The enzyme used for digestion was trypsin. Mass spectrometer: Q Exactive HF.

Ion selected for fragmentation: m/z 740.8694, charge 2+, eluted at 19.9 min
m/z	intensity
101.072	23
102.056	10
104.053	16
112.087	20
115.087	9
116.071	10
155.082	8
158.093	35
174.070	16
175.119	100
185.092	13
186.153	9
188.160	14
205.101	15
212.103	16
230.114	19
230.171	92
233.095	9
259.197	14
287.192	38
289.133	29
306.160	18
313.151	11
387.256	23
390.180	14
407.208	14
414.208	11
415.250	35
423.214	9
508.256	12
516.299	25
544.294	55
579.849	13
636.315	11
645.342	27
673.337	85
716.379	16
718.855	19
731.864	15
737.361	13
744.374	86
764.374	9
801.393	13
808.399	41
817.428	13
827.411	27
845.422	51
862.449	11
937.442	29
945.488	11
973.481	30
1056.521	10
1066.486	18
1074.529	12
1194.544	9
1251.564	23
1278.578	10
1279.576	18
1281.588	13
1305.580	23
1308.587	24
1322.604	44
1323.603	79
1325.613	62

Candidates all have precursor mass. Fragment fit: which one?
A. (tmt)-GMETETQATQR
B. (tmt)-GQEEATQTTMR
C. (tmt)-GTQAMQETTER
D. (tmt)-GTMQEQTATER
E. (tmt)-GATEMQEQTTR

B ((tmt)-GQEEATQTTMR). The counts of b and y ions that match are 3 for A, 18 for B, 4 for C, 3 for D and 3 for E.

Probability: 99%
What each peak is:
y1	175.119
whole tag	230.171
b5	744.374
b4	673.337
b3	544.294
b6	845.422
y7	808.399
b1	287.192
b2	415.250
y1-NH3	158.093
b7	973.481
y2-NH3	289.133
y8	937.442
a4	645.342
b6-H2O	827.411
a3	516.299
a2	387.256
imm Q	101.072
imm R-NH3	112.087
int. TQ	230.114
y9	1066.486
y2	306.160
a5	716.379
int. TQ-H2O	212.103
imm M	104.053
int. TM-CO	205.101
p-H2O 2+	731.864
y3-NH3	390.180
y3	407.208
a1	259.197
y6	737.361
a6	817.428
y4	508.256
b8	1074.529
a7	945.488
y5	636.315
imm E	102.056
b8-H2O	1056.521
int. TM	233.095
y10	1194.544